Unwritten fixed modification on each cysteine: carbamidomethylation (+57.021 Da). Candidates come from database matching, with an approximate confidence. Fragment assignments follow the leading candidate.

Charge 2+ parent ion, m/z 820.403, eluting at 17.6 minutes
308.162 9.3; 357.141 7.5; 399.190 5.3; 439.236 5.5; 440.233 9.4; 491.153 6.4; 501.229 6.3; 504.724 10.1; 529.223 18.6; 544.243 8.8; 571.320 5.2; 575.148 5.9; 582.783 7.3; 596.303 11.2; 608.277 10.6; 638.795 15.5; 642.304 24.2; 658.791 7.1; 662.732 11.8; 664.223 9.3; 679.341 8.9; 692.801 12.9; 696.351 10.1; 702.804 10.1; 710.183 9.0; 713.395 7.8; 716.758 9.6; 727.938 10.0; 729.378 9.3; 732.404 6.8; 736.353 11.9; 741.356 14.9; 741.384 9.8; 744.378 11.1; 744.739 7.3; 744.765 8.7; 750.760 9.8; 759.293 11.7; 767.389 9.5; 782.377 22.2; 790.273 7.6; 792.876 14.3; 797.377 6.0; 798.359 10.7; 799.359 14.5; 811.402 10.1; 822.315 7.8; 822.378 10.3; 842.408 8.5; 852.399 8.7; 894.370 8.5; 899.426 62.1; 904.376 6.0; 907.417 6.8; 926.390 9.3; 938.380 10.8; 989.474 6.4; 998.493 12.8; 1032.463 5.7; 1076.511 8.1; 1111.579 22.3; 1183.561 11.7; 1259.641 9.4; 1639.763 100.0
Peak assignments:
y7	842.408
y8 +G	899.426
y9 +V	998.493
y10 +I	1111.579
b6	529.223
b7 +I	642.304
b8 +V	741.384
b12	1183.561
y4-18	439.236
y6-17	696.351
a6	501.229
prec-18^2	811.402
Putative peptide: VGGGEEIVGEQQPQGR [high]
Modified residues: none
Elemental formula: C67H110N22O26
Matched intensity: 26%
Bond coverage: 5 of 15
Observed mass: 1638.791 Da
Residues the ladder does not order: V1-E6, E10-Q12, P13-R16

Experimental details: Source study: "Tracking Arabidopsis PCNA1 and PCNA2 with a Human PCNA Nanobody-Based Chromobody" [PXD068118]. The sample is from Arabidopsis thaliana. Experimental condition: material: flower buds; treatment: pull-down with RFP-Trap; extract: formaldehyde cross-linked RFP-Trap immunoprecipitate. Proteins were subjected to digestion with trypsin. Acquired on timsTOF Pro 2.